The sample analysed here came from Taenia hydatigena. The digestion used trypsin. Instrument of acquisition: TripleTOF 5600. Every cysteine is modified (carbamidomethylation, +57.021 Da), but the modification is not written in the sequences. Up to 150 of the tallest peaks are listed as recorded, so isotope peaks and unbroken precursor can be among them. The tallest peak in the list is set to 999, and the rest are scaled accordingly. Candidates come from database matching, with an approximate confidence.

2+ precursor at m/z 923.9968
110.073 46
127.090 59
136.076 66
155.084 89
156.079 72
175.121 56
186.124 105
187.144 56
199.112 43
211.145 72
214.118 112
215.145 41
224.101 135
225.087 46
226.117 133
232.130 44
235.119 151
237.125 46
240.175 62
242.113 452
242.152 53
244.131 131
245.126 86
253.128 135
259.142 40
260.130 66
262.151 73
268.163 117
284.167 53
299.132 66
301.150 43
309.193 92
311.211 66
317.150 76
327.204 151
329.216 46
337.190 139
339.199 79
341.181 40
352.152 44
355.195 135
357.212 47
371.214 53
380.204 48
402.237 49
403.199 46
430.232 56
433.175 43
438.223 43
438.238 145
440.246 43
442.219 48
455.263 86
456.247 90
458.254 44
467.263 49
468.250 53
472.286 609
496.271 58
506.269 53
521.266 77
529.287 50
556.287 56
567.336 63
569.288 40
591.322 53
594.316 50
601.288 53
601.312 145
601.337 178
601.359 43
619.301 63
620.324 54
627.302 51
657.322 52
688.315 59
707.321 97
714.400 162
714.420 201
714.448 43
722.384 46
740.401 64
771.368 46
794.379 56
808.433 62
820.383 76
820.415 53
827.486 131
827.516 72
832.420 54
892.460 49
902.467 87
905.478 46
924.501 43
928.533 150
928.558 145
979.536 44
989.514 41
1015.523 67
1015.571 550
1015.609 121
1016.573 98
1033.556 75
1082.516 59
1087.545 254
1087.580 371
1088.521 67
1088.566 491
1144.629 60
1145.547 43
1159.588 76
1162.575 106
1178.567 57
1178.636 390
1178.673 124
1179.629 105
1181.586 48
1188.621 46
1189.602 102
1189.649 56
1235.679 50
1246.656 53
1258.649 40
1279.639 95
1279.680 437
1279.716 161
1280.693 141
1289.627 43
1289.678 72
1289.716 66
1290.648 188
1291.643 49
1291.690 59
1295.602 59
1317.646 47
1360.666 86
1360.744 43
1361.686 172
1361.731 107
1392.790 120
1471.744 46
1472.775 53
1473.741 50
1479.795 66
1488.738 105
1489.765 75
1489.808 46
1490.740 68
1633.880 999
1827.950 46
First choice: NVPGSITYSTLIEPISR (0.99)
Modified residues: none; Theoretical neutral mass: 1845.9836 Da; Error: -2.5 ppm; Explained intensity: 38%; Bond coverage: 14 of 16; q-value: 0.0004; Stretches of unproven order: N1-V2, P3-G4
Annotation:
- Imm-Y, 136.076
- y1, 175.121
- a2, 186.124
- b2, 214.118
- internal-PGS-H2O, 224.101
- internal-PGS, 242.113
- y2-NH3, 245.126
- y2, 262.151
- internal-VPGS, 341.181
- internal-TYS, 352.152
- internal-PGSI, 355.195
- y4-NH3, 455.263
- internal-PGSIT, 456.247
- y4, 472.286
- y5, 601.337
- y6, 714.420
- y13 2+, 740.401
- y15-H2O 2+, 808.433
- y7, 827.486
- b8, 832.420
- y8, 928.558
- y9, 1015.571
- y9 isotope, 1016.573
- y10, 1178.636
- b12, 1246.656
- y11, 1279.680
- y11 isotope, 1280.693
- y12, 1392.790
- b14, 1472.775
- y13, 1479.795
- y15, 1633.880